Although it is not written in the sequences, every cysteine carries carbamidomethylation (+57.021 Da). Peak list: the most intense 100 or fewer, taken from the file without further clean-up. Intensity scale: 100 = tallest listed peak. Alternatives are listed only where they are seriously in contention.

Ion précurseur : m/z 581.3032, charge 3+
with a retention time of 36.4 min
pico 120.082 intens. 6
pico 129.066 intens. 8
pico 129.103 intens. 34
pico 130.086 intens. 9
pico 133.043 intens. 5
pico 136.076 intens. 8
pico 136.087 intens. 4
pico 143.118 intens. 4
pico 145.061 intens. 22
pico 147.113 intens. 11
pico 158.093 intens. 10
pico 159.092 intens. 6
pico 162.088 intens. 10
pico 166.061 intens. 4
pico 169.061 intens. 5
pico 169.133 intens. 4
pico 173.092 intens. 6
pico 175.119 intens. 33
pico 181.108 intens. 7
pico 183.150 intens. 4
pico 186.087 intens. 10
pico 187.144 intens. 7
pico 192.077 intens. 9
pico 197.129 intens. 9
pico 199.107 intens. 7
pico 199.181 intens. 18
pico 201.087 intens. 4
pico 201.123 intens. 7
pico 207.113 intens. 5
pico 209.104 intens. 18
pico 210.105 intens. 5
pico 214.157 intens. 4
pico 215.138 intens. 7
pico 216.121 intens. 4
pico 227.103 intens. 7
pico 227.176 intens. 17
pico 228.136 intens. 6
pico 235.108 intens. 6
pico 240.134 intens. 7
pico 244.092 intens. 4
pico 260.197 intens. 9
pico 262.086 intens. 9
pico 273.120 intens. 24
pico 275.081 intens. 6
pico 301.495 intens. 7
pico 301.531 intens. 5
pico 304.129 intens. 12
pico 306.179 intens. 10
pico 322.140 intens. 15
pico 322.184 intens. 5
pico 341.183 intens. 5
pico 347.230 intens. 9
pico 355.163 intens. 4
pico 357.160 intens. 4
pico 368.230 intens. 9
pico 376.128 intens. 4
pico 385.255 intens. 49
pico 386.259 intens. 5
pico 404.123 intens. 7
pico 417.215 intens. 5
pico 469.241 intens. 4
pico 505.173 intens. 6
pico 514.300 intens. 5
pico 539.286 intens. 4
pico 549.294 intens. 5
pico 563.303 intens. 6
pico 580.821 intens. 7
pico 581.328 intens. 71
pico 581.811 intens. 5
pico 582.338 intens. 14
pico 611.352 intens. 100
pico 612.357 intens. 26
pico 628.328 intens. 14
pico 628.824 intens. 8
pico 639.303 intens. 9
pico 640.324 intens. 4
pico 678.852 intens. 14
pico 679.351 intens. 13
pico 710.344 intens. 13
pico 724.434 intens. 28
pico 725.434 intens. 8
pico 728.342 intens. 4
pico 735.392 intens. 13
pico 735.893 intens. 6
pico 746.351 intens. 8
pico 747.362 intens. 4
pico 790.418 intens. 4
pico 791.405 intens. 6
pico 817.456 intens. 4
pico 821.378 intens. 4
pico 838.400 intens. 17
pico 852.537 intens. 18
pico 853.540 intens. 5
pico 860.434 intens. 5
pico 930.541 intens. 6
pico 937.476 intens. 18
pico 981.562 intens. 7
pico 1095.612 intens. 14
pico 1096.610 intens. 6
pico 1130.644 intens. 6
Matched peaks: 175.119 [y1 +R]; 385.255 [y3 +PL]; 514.300 [y4 +E]; 611.352 [y5 +P]; 306.179 [y5++]; 724.434 [y6 +L]; 852.537 [y7 +K]; 1095.612 [y9 +NE]; 628.328 [y10++ +C]; 678.852 [y11++ +T]; 735.392 [y12++ +L]; 145.061 [b2 +SG]; 273.120 [b3 +Q]; 158.093 [y1-NH3]; 368.230 [y3-NH3]; 790.418 [y13-H2O++]; 469.241 [b5-H2O]; 186.087 [int. GQ]; 187.144 [int. LT-CO]; 197.129 [int. LT-H2O]; 199.107 [int. PE-CO]; 215.138 [int. LT]; 227.103 [int. PE]; 244.092 [int. NE]; 262.086 [int. TC]; 275.081 [int. CN]; 376.128 [int. TCN]; 404.123 [int. CNE]; 505.173 [int. TCNE]; 133.043 [C(cam) immonium]; 386.259 [y3 13C]; 612.357 [y5 13C]; 628.824 [y10++ 13C]; 679.351 [y11++ 13C]; 725.434 [y6 13C]; 735.893 [y12++ 13C]; 853.540 [y7 13C]; 1096.610 [y9 13C]
Candidate: SGQLTCNEKLPEPLR (confidence 99%)
Monoisotopic mass: 1740.8829 Da
Neutral mass: 1740.888 Da
Residues the ladder does not order: S1-G2, N7-E8, P13-L14

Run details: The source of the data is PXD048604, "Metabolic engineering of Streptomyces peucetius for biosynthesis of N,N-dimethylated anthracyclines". Biological source: Streptomyces peucetius subsp. caesius. The digesting enzyme was trypsin. Spectra from Q Exactive HF, fragmentation method HCD.